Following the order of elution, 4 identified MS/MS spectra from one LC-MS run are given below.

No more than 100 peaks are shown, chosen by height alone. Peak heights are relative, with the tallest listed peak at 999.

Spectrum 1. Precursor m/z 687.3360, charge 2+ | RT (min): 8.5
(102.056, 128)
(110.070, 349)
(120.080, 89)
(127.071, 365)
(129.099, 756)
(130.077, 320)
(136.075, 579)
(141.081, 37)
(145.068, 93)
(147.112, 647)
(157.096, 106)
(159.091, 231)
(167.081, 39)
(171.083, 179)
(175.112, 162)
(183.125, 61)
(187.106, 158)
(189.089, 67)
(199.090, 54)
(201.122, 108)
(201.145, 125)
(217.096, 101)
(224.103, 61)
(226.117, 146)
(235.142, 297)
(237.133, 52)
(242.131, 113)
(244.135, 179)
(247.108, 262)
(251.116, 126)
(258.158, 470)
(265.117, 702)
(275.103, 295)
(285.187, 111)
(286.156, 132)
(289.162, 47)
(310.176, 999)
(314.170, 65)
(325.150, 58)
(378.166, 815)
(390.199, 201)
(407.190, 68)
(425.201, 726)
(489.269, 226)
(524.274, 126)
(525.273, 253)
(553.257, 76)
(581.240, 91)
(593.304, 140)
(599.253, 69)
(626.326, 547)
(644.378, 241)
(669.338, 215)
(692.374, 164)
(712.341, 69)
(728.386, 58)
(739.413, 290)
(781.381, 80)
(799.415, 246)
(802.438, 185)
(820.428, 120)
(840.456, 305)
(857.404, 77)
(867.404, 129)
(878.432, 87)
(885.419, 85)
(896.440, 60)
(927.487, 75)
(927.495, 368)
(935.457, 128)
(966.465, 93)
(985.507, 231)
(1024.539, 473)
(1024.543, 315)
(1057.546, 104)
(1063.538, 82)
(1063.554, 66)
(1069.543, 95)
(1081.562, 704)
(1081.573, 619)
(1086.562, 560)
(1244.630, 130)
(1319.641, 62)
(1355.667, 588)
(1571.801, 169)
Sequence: EYGPSTLHVQDK
Probability: 99%
Monoisotopic mass: 1372.6623 Da | Precursor mass error: -3.5 ppm | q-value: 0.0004 | Precursor neutral mass: 1372.657 Da
Fragment matches: y10 = 1081.562, a2 = 265.117, y1 = 147.112, Y immonium = 136.075, y5 = 626.326, H immonium = 110.070, y9 = 1024.543, y7 = 840.456, b2-H2O = 275.103, y6 = 739.413, y4 = 489.269, y3 = 390.199, y11 = 1244.630, b8-H2O = 867.404, a1 = 102.056, b9-H2O = 966.465, b8 = 885.419, y8 = 927.487, y10-H2O = 1063.554

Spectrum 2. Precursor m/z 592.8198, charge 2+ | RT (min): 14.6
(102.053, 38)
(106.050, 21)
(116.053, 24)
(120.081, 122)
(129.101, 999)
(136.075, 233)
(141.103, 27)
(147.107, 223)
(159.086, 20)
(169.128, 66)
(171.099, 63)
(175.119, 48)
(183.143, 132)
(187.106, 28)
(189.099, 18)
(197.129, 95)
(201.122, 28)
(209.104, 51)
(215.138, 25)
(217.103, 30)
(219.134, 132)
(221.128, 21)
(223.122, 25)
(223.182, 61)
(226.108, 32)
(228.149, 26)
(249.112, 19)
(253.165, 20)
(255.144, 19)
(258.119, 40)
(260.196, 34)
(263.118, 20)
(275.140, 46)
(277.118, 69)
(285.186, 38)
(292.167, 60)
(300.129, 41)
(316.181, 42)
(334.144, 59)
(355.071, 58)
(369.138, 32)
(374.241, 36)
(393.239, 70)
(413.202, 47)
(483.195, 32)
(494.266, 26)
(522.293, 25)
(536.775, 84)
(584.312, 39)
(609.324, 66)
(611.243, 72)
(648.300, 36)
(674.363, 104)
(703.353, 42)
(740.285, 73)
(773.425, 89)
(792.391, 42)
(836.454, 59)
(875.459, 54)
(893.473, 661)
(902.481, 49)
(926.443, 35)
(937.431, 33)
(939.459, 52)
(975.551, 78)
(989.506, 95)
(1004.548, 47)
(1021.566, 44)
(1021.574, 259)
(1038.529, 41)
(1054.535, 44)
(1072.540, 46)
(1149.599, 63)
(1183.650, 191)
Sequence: YKGNLSEFVK
Probability: 99%
Monoisotopic mass: 1183.6237 Da | Precursor mass error: +1.1 ppm | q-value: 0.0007 | Precursor neutral mass: 1183.625 Da
Fragment matches: y1-H2O = 129.101, y8 = 893.473, Y immonium = 136.075, F immonium = 120.081, y5 = 609.324, b2 = 292.167, y7 = 836.454, y8-H2O = 875.459, b8 = 939.459, y9-NH3 = 1004.548, b2-NH3 = 275.140, y9 = 1021.566, b7 = 792.391, b9 = 1038.529, precursor-NH3++ = 584.312, y4 = 522.293

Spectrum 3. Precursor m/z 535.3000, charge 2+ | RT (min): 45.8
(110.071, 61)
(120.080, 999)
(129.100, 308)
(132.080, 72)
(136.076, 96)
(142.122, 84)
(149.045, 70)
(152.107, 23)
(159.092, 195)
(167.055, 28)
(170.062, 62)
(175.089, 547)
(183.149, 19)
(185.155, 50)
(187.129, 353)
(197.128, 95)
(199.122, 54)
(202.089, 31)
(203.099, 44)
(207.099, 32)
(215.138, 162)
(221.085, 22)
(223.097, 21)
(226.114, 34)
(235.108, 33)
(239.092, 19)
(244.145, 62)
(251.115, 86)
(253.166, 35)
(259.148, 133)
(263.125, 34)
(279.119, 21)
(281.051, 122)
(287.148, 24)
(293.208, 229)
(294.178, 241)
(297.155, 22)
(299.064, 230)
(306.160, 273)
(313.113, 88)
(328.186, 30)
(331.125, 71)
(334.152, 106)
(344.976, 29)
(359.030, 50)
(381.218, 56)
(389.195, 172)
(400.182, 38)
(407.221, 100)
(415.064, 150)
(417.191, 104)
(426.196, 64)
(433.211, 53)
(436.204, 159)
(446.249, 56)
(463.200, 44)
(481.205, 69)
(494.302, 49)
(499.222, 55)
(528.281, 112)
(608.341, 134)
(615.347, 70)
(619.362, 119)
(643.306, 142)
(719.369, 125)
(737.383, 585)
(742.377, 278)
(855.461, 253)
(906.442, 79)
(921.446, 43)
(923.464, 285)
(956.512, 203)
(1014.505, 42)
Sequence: ITIVDFAYK
Probability: 99%
Monoisotopic mass: 1068.5855 Da | Precursor mass error: -0.1 ppm | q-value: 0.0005 | Precursor neutral mass: 1068.585 Da
Fragment matches: F immonium = 120.080, y6 = 742.377, y7 = 855.461, y8 = 956.512, b2 = 215.138, y5 = 643.306, y4 = 528.281, Y immonium = 136.076, b2-H2O = 197.128, y3 = 381.218, internal VDFA = 433.211, internal IVD = 328.186

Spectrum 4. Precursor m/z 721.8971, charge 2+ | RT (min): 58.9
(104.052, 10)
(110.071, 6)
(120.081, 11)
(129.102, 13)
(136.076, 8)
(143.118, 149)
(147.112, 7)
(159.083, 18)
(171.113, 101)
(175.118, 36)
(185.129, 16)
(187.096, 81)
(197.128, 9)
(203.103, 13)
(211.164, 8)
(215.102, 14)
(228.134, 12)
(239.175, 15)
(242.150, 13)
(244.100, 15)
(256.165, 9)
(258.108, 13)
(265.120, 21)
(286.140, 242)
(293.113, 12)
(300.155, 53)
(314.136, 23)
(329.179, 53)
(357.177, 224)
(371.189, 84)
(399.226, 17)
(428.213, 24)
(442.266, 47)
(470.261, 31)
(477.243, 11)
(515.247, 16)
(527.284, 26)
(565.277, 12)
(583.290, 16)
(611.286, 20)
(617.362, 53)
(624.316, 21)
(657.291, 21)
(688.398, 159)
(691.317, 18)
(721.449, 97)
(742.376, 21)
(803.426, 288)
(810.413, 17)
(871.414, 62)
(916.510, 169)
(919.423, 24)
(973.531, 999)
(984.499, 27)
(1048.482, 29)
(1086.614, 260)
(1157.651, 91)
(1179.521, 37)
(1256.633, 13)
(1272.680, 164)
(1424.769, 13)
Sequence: AVDALGLDASELLR
Probability: 99%
Monoisotopic mass: 1441.7777 Da | Precursor mass error: +1.4 ppm | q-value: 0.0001 | Precursor neutral mass: 1441.780 Da
Fragment matches: y9 = 973.531, y7 = 803.426, y10 = 1086.614, b3 = 286.140, b4 = 357.177, y8 = 916.510, y12 = 1272.680, y6 = 688.398, a2 = 143.118, b2 = 171.113, y11 = 1157.651, internal DAL = 300.155, a4 = 329.179, y5 = 617.362, a5 = 442.266, y1 = 175.118, b5 = 470.261, b6 = 527.284, internal VDAL = 399.226, internal AL = 185.129, internal VD = 215.102, internal ALG = 242.150

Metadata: Protease used: trypsin.